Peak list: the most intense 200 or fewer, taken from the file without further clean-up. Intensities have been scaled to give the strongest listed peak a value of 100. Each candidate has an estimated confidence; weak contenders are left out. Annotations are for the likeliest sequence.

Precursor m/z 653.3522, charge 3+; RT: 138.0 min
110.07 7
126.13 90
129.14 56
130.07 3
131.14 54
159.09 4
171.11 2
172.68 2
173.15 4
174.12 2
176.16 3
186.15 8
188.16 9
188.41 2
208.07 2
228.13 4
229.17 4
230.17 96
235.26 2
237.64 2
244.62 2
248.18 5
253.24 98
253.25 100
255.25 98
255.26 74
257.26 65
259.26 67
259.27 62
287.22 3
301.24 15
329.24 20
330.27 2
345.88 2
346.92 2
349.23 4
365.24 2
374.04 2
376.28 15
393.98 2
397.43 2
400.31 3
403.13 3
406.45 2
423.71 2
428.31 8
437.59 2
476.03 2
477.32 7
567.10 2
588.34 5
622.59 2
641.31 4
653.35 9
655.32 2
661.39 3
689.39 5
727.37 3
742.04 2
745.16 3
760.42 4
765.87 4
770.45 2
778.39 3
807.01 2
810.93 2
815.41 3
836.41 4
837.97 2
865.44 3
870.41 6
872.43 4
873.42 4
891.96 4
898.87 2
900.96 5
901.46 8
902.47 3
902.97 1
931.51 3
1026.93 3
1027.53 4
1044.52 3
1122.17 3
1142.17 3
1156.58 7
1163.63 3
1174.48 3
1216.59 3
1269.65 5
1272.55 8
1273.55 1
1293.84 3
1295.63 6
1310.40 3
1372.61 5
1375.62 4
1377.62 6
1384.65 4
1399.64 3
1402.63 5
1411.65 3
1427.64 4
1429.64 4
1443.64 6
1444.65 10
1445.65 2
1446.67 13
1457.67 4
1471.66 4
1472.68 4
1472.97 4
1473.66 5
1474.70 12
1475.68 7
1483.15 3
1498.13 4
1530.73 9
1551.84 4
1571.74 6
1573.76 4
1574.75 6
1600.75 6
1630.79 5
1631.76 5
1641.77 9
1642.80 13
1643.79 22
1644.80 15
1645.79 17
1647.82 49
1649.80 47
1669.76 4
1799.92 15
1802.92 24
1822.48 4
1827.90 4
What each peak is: 126.13 = reporter, 129.14 = reporter, 131.14 = reporter, 159.09 = imm W, 230.17 = tag ion, 301.24 = a1, 329.24 = b1, 376.28 = y1, 400.31 = a2, 428.31 = b2, 477.32 = y2, 588.34 = b3, 653.35 = p^3+, 661.39 = a4, 689.39 = b4, 760.42 = y4-17, 765.87 = y10^2+, 815.41 = y11^2+, 931.51 = b6, 1027.53 = y6, 1156.58 = y7, 1269.65 = y8, 1295.63 = b9, 1530.73 = y10
Likeliest peptide: [+229.1629]-VVC[+57.0215]TIEVENWTK[+229.1629] + a sodium ion in place of a proton (+21.982 Da) (site open)
Posterior probability: 0.40
Observed mass: 1957.035 Da

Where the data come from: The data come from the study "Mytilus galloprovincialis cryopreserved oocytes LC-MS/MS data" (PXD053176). The sample under study is from Mytilus galloprovincialis. The sample: material: oocytes; multiplexed conditions: seawater control, DMSO 1.5 M, ethylene glycol 1.5 M, each cryoprotectant with flash freezing or monitored slow freezing; fraction: 6. Protein digestion was performed with trypsin. Acquisition instrument: LTQ Orbitrap Elite.